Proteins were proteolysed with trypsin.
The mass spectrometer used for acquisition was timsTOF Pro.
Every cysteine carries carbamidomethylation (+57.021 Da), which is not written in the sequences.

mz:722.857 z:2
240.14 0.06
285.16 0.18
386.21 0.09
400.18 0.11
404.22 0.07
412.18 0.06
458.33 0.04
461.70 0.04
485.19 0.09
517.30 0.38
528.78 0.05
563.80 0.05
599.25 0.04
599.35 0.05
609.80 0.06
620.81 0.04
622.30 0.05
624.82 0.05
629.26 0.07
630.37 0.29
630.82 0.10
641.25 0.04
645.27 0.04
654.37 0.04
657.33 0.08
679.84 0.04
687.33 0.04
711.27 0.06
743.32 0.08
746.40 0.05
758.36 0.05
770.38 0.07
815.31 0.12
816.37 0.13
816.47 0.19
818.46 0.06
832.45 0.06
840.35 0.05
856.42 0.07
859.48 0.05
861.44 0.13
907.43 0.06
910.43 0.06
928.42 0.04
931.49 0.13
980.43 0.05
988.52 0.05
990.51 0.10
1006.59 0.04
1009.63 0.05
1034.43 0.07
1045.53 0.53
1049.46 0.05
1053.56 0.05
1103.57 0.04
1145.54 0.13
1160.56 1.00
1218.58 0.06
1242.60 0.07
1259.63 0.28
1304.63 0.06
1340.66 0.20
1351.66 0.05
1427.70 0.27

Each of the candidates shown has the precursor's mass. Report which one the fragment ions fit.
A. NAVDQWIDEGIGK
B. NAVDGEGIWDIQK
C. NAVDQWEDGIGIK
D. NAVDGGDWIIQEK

Answer: D

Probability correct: 0.99
Peak identities: 285.16 = b3; 386.21 = y3-H2O; 400.18 = b4; 404.22 = y3; 517.30 = y4; 629.26 = b7; 657.33 = y12-NH3++; 816.47 = y6; 928.42 = b9; 931.49 = y7; 988.52 = y8; 1045.53 = y9; 1160.56 = y10; 1242.60 = y11-NH3; 1259.63 = y11